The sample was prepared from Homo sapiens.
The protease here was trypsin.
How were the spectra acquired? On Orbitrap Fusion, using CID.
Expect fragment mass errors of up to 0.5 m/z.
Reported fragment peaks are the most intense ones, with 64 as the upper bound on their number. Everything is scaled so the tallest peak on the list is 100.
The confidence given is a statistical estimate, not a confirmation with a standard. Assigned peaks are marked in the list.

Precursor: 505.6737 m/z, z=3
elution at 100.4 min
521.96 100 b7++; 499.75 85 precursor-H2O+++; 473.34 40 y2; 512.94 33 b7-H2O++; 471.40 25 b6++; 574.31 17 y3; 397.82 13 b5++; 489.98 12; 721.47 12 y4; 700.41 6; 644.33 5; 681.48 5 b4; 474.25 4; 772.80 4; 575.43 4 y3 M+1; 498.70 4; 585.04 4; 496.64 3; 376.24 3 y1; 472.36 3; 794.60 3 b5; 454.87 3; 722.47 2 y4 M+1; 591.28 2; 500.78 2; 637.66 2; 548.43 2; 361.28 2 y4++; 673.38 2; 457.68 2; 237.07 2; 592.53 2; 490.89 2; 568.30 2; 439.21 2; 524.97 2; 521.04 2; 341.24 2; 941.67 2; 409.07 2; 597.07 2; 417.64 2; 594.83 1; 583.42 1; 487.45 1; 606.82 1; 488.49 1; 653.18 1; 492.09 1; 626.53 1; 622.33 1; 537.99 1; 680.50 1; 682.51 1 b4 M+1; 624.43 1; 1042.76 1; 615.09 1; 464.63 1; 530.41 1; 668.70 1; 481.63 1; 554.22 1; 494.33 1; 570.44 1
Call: K[TMT6plex]PLIIFTPK[TMT6plex] [probable]
Chemical formula: C69[13C]8H129N13[15N]2O15
Bond coverage: 5 of 8
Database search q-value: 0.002
Measured neutral mass: 1513.999 Da